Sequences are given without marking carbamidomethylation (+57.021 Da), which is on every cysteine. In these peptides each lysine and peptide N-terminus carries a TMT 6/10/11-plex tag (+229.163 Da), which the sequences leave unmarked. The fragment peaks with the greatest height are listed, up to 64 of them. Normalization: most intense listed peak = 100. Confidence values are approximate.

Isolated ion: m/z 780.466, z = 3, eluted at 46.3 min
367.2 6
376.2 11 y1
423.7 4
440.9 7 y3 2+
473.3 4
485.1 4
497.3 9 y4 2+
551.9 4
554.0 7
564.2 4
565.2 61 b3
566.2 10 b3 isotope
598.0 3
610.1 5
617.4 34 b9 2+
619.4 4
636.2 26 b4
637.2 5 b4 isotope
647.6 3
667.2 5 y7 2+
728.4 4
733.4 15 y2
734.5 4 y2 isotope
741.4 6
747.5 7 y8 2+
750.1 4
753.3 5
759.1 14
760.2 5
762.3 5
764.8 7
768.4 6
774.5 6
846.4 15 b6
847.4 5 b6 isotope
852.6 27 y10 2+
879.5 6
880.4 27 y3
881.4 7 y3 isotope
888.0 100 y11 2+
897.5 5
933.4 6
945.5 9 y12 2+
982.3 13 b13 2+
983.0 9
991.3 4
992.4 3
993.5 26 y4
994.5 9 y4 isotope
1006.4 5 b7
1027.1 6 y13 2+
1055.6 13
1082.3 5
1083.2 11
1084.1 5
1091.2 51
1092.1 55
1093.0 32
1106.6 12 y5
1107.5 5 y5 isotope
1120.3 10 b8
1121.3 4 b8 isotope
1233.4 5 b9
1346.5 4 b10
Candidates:
  GYDAPLCNLLLFKK (confidence 99%)
Modifications: only the fixed ones
Molecular formula: C101[13C]12H182N21[15N]3O26S
Calculated mass: 2338.3691 Da
Matched intensity: 60%
Bond coverage: 12 of 13
Protein match: Long-chain-fatty-acid--CoA ligase 4 (ACSL4, O60488)
Position in protein: 414-427
Protein's organism: Homo sapiens
Residues whose order the peaks leave open: P5-L6

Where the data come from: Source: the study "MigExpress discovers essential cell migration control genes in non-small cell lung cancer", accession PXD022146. Biological source: Homo sapiens. The digest was prepared with trypsin. Recorded with CID fragmentation (instrument: Orbitrap Fusion Lumos). MS2 resolution: low (0.5 m/z tolerance).